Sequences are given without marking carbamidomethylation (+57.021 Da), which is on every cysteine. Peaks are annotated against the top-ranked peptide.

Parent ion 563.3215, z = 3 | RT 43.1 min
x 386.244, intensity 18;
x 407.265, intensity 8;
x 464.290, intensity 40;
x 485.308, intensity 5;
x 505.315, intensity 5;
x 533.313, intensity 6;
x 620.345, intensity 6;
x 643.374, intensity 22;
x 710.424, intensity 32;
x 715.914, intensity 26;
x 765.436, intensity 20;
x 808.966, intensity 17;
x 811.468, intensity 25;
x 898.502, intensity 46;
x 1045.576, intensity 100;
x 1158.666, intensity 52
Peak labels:
407.265 → y3+ +FLK
464.290 → y4+ +G
710.424 → y6+ +FV
811.468 → y7+ +T
898.502 → y8+ +S
1045.576 → y9+ +F
1158.666 → y10+ +I
715.914 → y13++ +GSK
765.436 → y14++ +V
808.966 → y15++ +S
643.374 → b7+
Call: ASVGSKIFSTFVGFLK
Posterior probability: 99%
Calculated monoisotopic mass: 1686.9345 Da | Mass error: +4.8 ppm | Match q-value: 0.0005 | Precursor neutral mass: 1686.943 Da

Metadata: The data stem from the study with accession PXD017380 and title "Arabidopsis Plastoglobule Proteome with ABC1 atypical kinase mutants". The biological material was derived from Arabidopsis thaliana. Experimental condition: strain: Col-0; time: 2.5 weeks growth; medium: soil, 16 hour photoperiod. Digestion was done with trypsin. Instrument = Q Exactive.